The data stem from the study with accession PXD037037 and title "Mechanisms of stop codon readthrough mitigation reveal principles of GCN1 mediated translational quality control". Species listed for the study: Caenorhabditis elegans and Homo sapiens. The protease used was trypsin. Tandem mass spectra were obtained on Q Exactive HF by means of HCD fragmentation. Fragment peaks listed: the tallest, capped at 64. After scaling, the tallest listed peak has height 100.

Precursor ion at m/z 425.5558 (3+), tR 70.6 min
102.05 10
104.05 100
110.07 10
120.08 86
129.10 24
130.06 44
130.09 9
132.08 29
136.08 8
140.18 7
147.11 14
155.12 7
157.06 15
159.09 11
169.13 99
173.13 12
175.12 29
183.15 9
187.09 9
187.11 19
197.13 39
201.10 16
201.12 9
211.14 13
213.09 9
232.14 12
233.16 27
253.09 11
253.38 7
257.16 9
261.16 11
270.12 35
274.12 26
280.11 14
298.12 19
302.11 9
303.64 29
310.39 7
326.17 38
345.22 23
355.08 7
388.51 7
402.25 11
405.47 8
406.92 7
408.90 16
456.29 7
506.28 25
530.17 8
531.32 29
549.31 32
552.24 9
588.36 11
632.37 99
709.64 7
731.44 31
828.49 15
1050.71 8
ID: EWMPVTK[Carboxymethyl]LGR [medium]
Marked peaks:
104.05  Imm-M
632.37  y5
731.44  y6
175.12  y1
531.32  y4
345.22  y3
298.12  b2-H2O
828.49  y7
232.14  y2
159.09  Imm-W
102.05  a1